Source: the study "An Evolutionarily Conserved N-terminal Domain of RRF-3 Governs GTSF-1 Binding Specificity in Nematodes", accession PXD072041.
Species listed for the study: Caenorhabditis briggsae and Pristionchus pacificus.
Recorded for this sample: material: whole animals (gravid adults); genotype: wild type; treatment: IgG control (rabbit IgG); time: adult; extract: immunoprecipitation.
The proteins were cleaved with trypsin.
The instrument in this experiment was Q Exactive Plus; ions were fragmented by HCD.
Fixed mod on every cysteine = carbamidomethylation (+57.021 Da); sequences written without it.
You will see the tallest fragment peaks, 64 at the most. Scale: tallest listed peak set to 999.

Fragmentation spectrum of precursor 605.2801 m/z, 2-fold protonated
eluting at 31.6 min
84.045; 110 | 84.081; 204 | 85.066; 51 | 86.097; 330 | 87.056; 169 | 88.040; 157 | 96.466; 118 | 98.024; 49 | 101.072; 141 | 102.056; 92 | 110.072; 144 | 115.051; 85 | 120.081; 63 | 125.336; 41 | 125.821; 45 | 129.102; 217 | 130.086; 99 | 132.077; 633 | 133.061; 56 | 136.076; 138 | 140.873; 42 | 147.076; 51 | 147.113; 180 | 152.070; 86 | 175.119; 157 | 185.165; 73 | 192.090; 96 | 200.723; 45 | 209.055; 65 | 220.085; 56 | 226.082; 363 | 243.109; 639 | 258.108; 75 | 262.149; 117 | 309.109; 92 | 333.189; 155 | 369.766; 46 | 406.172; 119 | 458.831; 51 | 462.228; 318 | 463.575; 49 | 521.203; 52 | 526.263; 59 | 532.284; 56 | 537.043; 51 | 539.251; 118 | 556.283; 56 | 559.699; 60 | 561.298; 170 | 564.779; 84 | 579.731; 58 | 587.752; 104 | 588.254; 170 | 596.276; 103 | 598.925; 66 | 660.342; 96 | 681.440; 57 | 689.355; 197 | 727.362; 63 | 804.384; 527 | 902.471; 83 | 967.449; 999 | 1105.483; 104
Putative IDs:
1) NQYDQVEASR [0.99]
PTMs: none; Formula: C49H76N16O20; Calculated mass: 1208.5422 Da; Precursor error: +2.9 ppm; Explained intensity: 53%; Protein match: Csn-1 (WBGene00099100, A0A2A6C0F5); Location: 437-446; Organism: Pristionchus pacificus
Assignments:
84.045; 110 [Imm-E-H2O] | 84.081; 204 [?] | 85.066; 51 [?] | 86.097; 330 [?] | 87.056; 169 [a1] | 88.040; 157 [Imm-D] | 96.466; 118 [?] | 98.024; 49 [?] | 101.072; 141 [Imm-Q] | 102.056; 92 [Imm-E] | 110.072; 144 [?] | 115.051; 85 [?] | 120.081; 63 [?] | 125.336; 41 [?] | 125.821; 45 [?] | 129.102; 217 [?] | 130.086; 99 [?] | 132.077; 633 [?] | 133.061; 56 [?] | 136.076; 138 [Imm-Y] | 140.873; 42 [?] | 147.076; 51 [?] | 147.113; 180 [?] | 152.070; 86 [?] | 175.119; 157 [y1] | 185.165; 73 [?] | 192.090; 96 [?] | 200.723; 45 [?] | 209.055; 65 [?] | 220.085; 56 [?] | 226.082; 363 [b2-NH3] | 243.109; 639 [b2] | 258.108; 75 [?] | 262.149; 117 [y2] | 309.109; 92 [?] | 333.189; 155 [y3] | 369.766; 46 [?] | 406.172; 119 [b3] | 458.831; 51 [?] | 462.228; 318 [y4] | 463.575; 49 [?] | 521.203; 52 [b4] | 526.263; 59 [?] | 532.284; 56 [?] | 537.043; 51 [?] | 539.251; 118 [y9-H2O++] | 556.283; 56 [?] | 559.699; 60 [?] | 561.298; 170 [y5] | 564.779; 84 [?] | 579.731; 58 [?] | 587.752; 104 [?] | 588.254; 170 [?] | 596.276; 103 [prec-H2O++] | 598.925; 66 [?] | 660.342; 96 [?] | 681.440; 57 [?] | 689.355; 197 [y6] | 727.362; 63 [?] | 804.384; 527 [y7] | 902.471; 83 [?] | 967.449; 999 [y8] | 1105.483; 104 [?]